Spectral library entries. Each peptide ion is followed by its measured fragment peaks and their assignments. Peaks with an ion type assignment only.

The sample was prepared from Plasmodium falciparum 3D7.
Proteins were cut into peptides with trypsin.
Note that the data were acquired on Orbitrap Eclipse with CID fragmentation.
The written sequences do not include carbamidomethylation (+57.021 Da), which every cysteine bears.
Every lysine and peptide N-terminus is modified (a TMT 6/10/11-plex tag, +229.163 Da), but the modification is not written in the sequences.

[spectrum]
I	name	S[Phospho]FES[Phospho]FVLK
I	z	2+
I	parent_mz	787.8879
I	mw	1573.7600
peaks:
[376.276, 909] (y(1))
[397.169, 224] (b(1))
[446.260, 196] (b(2)-H3PO4)
[489.360, 999] (y(2))
[575.303, 292] (b(3)-H3PO4)
[588.429, 397] (y(3))
[673.280, 576] (b(3))
[742.301, 172] (b(4)-H3PO4)
[778.882, 201] (parent-H2O^2)
[804.519, 630] (y(5)-H3PO4)
[889.370, 339] (b(5)-H3PO4)
[902.495, 281] (y(5))
[933.561, 173] (y(6)-H3PO4)
[988.438, 422] (b(6)-H3PO4)
[1080.629, 361] (y(7)-H3PO4)
[1086.415, 584] (b(6))
[1101.522, 490] (b(7)-H3PO4)
[1178.606, 163] (y(7))
[1199.499, 503] (b(7))
ID confidence: confident, 99%

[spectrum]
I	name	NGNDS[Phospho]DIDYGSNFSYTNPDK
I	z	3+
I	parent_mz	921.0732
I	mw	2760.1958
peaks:
[376.276, 128] (y(1))
[491.303, 26] (y(2))
[570.345, 40] (y(3)-H2O)
[588.356, 999] (y(3))
[600.810, 22] (y(8)^2)
[630.305, 17] (b(4))
[657.828, 20] (y(9)^2)
[702.399, 271] (y(4))
[720.852, 18] (y(11)-H2O^2)
[721.346, 45] (y(11)-NH3^2)
[729.857, 82] (y(11)^2)
[802.878, 30] (y(12)-NH3^2)
[803.447, 300] (y(5))
[811.389, 56] (y(12)^2)
[814.353, 19] (b(6)-H3PO4)
[860.391, 34] (y(13)-NH3^2)
[868.904, 74] (y(13)^2)
[966.510, 124] (y(6))
[1025.415, 265] (b(7))
[1035.532, 22] (y(7)-H2O)
[1036.520, 31] (y(7)-NH3)
[1042.466, 18] (b(8)-H3PO4)
[1053.542, 199] (y(7))
[1140.442, 242] (b(8))
[1200.608, 28] (y(8))
[1205.531, 21] (b(9)-H3PO4)
[1303.505, 410] (b(9))
[1360.527, 69] (b(10))
[1429.548, 50] (b(11)-H2O)
[1447.559, 32] (b(11))
[1561.605, 52] (b(12))
[1708.672, 84] (b(13))
[1777.693, 19] (b(14)-H2O)
[1795.707, 32] (b(14))
ID confidence: confident, 99%

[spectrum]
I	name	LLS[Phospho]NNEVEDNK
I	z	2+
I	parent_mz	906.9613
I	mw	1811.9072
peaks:
[315.260, 86] (a(1))
[343.254, 208] (b(1))
[376.276, 133] (y(1))
[456.339, 127] (b(2))
[473.295, 97] (y(2)-NH3)
[490.320, 999] (y(2))
[525.361, 179] (b(3)-H3PO4)
[605.346, 208] (y(3))
[639.403, 103] (b(4)-H3PO4)
[734.388, 153] (y(4))
[753.449, 82] (b(5)-H3PO4)
[833.458, 183] (y(5))
[882.492, 98] (b(6)-H3PO4)
[980.467, 63] (b(6))
[981.559, 76] (b(7)-H3PO4)
[1076.535, 53] (y(7))
[1110.601, 144] (b(8)-H3PO4)
[1173.550, 59] (y(8)-NH3)
[1190.586, 171] (y(8))
[1191.590, 234] (y(8) isotope)
[1225.629, 534] (b(9)-H3PO4)
[1259.607, 126] (y(9)-H3PO4)
[1306.574, 62] (b(9)-NH3)
[1323.611, 95] (b(9))
[1372.685, 108] (y(10)-H3PO4)
ID confidence: confident, 99%